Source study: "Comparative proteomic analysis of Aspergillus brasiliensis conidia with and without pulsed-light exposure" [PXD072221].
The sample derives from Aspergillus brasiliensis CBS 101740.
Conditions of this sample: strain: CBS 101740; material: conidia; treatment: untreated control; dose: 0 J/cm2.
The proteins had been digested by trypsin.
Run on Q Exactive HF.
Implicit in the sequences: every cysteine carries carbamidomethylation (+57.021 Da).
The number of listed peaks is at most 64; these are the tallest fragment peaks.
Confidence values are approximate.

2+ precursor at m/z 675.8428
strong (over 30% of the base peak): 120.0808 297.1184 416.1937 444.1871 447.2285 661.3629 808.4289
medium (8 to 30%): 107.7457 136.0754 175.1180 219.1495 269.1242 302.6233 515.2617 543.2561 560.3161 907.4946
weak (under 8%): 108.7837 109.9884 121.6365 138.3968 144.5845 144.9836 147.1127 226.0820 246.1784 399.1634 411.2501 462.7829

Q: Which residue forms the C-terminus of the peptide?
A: Arginine, written R.

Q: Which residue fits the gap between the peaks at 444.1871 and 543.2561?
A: A residue mass of 99.0684, that of valine (V), matches the observed gap of 99.0690.

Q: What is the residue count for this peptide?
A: A total of 12 residues.

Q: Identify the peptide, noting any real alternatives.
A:
  [-17.0265]-QNAFVFTIGSQR | 99%

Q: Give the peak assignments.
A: F immonium at 120.0808; y1 at 175.1180; b2 at 226.0820; a3 at 269.1242; b3 at 297.1184; a4 at 416.1937; b4 at 444.1871; y4 at 447.2285; a5 at 515.2617; b5 at 543.2561; y5 at 560.3161; y6 at 661.3629; y7 at 808.4289; y8 at 907.4946

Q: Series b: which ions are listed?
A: b2, b3, b4 and b5.

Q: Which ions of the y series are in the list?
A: y1, y4, y5, y6, y7 and y8.

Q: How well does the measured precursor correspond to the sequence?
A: We calculate m/z 675.8437, so the error is -1.3 ppm.